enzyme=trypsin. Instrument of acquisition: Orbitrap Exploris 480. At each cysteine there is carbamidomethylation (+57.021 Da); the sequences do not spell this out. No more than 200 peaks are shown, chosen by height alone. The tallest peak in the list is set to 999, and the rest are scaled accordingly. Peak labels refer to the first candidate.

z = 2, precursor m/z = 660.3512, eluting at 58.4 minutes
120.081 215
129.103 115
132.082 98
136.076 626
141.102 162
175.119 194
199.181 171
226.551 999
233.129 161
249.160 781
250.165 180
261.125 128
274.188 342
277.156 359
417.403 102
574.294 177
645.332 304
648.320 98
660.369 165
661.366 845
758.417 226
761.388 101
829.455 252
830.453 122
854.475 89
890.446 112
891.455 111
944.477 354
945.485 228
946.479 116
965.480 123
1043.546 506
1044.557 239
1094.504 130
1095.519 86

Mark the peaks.
| m/z | ion |
|---|---|
| 136.076 | imm Y |
| 175.119 | y1+ |
| 249.160 | a2+ |
| 250.165 | a2+ isotope |
| 274.188 | y2+ |
| 277.156 | b2+ |
| 574.294 | y5+ |
| 645.332 | y6+ |
| 758.417 | y7+ |
| 829.455 | y8+ |
| 830.453 | y8+ isotope |
| 944.477 | y9+ |
| 945.485 | y9+ isotope |
| 1043.546 | y10+ |
| 1044.557 | y10+ isotope |

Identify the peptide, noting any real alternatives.
YIVDALAGQDVR
Match probability: 99%
Lower-ranked matches: none in contention

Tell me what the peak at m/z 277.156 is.
m/z 277.156 is b2+: the first 2 residues (YI), charge 1+.

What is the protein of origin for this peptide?
Tetrapyrrole biosynthesis uroporphyrinogen III synthase (FOMPIDRAFT_161116, S8E257, Fomitopsis schrenkii), residues 145 to 156.